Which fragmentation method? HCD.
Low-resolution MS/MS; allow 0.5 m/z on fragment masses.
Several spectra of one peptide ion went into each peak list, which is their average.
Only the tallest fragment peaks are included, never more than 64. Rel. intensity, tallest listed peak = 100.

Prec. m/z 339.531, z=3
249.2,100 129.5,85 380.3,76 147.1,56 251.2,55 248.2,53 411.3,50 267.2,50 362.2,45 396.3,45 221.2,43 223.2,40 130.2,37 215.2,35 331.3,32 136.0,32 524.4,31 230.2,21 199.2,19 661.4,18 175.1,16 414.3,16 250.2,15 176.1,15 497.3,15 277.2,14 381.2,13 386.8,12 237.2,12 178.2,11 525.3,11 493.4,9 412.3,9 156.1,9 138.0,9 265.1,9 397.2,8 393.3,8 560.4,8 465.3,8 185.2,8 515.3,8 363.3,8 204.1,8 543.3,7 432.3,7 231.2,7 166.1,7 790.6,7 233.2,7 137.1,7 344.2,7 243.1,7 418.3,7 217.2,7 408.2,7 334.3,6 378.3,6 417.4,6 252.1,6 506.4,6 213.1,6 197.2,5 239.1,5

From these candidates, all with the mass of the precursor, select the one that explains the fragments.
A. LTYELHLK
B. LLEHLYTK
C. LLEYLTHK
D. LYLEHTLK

LLEHLYTK, option B. b and y ions that find a matching peak: 6 for A, 8 for B, 5 for C and 4 for D.

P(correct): 99%
Identified fragments:
  147.1 y1
  248.2 y2
  411.3 y3
  524.4 y4
  661.4 y5
  331.3 y5^2
  221.2 y5^3
  790.6 y6
  493.4 b4
  230.2 y2-H2O
  393.3 y3-H2O
  506.4 y4-H2O
  386.8 y6-H2O^2
  199.2 a2
  136.0 imm(Y)
  412.3 y3 isotope
  525.3 y4 isotope